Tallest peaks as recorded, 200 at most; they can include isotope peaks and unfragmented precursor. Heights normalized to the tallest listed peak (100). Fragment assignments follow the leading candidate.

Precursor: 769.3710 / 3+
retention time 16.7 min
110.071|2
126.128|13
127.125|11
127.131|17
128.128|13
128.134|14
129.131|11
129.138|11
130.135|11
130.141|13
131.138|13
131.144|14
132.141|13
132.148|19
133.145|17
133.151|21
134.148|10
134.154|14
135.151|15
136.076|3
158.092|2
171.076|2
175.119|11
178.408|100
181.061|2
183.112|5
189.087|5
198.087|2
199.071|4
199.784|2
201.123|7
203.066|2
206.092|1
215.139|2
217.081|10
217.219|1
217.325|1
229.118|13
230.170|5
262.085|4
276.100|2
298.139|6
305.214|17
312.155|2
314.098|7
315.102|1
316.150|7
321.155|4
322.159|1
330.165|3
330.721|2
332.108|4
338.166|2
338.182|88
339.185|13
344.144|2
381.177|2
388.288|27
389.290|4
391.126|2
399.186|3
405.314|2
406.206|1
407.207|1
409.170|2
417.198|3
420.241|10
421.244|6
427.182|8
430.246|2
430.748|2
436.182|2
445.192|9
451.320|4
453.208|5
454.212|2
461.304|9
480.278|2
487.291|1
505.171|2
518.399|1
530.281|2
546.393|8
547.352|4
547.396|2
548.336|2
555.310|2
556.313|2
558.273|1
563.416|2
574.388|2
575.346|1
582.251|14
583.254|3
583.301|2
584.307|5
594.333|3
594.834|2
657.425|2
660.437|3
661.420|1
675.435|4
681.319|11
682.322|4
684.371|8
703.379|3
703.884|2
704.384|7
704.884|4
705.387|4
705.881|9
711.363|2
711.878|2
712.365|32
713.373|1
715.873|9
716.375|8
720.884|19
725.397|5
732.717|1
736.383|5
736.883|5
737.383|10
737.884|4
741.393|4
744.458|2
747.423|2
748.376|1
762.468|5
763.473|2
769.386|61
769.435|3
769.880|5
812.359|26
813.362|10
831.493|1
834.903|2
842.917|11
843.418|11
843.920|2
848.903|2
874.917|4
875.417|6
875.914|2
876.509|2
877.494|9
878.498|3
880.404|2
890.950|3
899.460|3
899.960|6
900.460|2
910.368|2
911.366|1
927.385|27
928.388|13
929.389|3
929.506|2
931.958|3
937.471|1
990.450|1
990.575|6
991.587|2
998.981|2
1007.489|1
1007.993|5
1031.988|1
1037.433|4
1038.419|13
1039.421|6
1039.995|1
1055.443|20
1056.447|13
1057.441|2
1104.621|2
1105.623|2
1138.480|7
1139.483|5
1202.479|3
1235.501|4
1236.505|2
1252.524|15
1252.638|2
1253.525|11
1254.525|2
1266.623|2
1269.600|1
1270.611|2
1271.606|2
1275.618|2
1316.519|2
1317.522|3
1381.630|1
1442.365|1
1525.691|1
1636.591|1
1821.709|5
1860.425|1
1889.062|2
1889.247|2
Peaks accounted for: 175.119: y1 | 338.182: y2 | 453.208: y3 | 582.251: y4 | 681.319: y5 | 812.359: y6 | 927.385: y7 | 1055.443: y8 | 1202.479: y9 | 1316.519: y10 | 874.917: y11(2+) | 229.118: b2 | 316.150: b3 | 445.192: b4 | 558.273: b5 | 990.575: b6 | 1104.621: b7 | 158.092: y1-NH3 | 321.155: y2-NH3 | 436.182: y3-NH3 | 1037.433: y8-H2O | 1038.419: y8-NH3 | 1138.480: y9-CH4SO | 1252.524: y10-CH4SO | 842.917: y11-CH4SO(2+) | 298.139: b3-H2O | 427.182: b4-H2O | 201.123: a2 | 417.198: a4 | 530.281: a5 | 312.155: int. SEL-H2O | 314.098: int. DSE-H2O | 330.165: int. SEL | 332.108: int. DSE | 344.144: int. VED | 391.126: int. M(+15.99)QD | 505.171: int. NM(+15.99)QD | 657.425: int. ELK(+304.21)-H2O | 660.437: int. LK(+304.21)N | 675.435: int. ELK(+304.21) | 762.468: int. SELK(+304.21) | 136.076: immonium Y | 305.214: intact tag | 126.128: reporter | 127.125: reporter | 127.131: reporter | 128.128: reporter | 128.134: reporter | 129.131: reporter | 129.138: reporter | 130.135: reporter | 130.141: reporter | 131.138: reporter | 131.144: reporter | 132.141: reporter | 132.148: reporter | 133.145: reporter | 133.151: reporter | 134.148: reporter | 134.154: reporter | 135.151: reporter | 315.102: int. DSE-H2O 13C | 322.159: y2-NH3 13C | 339.185: y2 13C | 454.212: y3 13C | 583.254: y4 13C | 682.322: y5 13C | 763.473: int. SELK(+304.21) 13C | 813.362: y6 13C | 843.418: y11-CH4SO(2+) 13C | 843.920: y11-CH4SO(2+) 13C2 | 875.417: y11(2+) 13C | 875.914: y11(2+) 13C2 | 928.388: y7 13C | 929.389: y7 13C2 | 991.587: b6 13C | 1039.421: y8-NH3 13C | 1056.447: y8 13C | 1057.441: y8 13C2 | 1105.623: b7 13C | 1139.483: y9-CH4SO 13C | 1253.525: y10-CH4SO 13C | 1254.525: y10-CH4SO 13C2 | 1317.522: y10 13C
Plausible peptides:
* LDSELK(+304.21)NM(+15.99)QDMVEDYR | almost certain
Modifications: a TMTpro tag on K6 and oxidation on M8 | Elemental formula: C90[13C]7H157N23[15N]2O35S2 | Calculated mass: 2305.0891 Da | Precursor mass error: +0.9 ppm | Explained intensity: 57% | Source protein: Keratin, type II cytoskeletal 1 (KRT1, P04264) | Protein positions: 252-267 | Protein's organism: Homo sapiens | Precursor neutral mass: 2305.091 Da | Stretches of unproven order: L1-D2

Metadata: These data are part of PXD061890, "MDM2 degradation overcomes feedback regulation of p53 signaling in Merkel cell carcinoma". Origin (species): Homo sapiens. Proteins were cut into peptides with trypsin. The instrument was Orbitrap Fusion Lumos, and the fragmentation method was HCD.